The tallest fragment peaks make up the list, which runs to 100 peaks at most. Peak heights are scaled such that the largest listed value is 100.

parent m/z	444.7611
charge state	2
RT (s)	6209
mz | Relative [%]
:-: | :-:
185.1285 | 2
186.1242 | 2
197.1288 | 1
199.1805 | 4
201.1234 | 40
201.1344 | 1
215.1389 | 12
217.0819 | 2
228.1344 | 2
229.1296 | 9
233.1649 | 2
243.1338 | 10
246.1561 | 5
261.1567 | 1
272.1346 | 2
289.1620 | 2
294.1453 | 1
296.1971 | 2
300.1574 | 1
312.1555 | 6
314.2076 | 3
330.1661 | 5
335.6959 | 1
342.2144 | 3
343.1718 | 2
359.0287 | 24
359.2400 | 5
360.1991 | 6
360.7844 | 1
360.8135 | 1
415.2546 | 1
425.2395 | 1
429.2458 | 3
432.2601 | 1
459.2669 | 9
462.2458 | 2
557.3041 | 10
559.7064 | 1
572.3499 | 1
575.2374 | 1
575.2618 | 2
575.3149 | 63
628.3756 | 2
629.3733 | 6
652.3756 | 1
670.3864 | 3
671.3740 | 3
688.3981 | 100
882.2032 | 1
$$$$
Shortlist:
  SLLESIAR: confident, 99%
Modified residues: none
Molecular formula: C38H69N11O13
Monoisotopic mass: 887.5076 Da
Precursor mass error: +0.0 ppm
Cleavages seen: 4 of 7
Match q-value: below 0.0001
Source protein: Enoyl-[acyl-carrier-protein] reductase [NADH] (fabI, Q8KFH6)
Organism: Chlorobaculum tepidum
Observed mass: 887.508 Da
Order taken from the database: S1-L2, E4-S5, A7-R8
Annotation: 185.13 = int IA, 201.12 = b2, 215.14 = int LE-28, 217.08 = int ES, 229.13 = y2-17, 243.13 = int LE, 246.16 = y2, 296.20 = b3-18, 312.16 = int LES-18, 314.21 = b3, 330.17 = int LES, 335.70 = y6-18(2+), 342.21 = y3-17, 359.24 = y3, 425.24 = b4-18, 429.25 = y4-17, 557.30 = y5-18, 575.31 = y5, 670.39 = y6-18, 671.37 = y6-17, 688.40 = y6

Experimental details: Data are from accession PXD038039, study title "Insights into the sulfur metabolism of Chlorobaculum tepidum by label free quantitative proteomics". Species sampled: Chlorobaculum tepidum TLS. Conditions of this sample: material: whole cell lysate; time: 20 hours post incubation. The peptides come from proteins digested with trypsin. MS/MS fragmentation: HCD.